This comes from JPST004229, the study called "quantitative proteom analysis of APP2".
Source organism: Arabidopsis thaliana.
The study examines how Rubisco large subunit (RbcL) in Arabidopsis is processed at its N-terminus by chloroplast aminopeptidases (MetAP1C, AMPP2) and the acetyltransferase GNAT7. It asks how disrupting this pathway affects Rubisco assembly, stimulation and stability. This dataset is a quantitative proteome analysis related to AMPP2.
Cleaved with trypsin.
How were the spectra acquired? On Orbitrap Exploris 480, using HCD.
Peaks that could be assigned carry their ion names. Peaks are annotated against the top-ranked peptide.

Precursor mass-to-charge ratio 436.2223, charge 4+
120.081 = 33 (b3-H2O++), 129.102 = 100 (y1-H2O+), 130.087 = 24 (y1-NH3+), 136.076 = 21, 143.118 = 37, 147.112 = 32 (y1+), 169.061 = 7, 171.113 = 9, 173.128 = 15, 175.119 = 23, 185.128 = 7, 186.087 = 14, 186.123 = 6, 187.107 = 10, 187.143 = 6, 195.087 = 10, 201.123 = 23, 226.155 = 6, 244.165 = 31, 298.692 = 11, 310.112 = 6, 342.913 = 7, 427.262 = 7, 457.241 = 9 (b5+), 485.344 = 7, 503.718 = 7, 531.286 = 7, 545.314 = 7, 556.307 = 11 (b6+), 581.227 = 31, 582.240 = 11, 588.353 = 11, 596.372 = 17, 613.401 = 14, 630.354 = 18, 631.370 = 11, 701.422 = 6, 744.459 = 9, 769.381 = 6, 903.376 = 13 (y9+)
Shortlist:
1. KAGAEVIGISGDDSASHK, probability 60%
Neutral mass: 1740.860 Da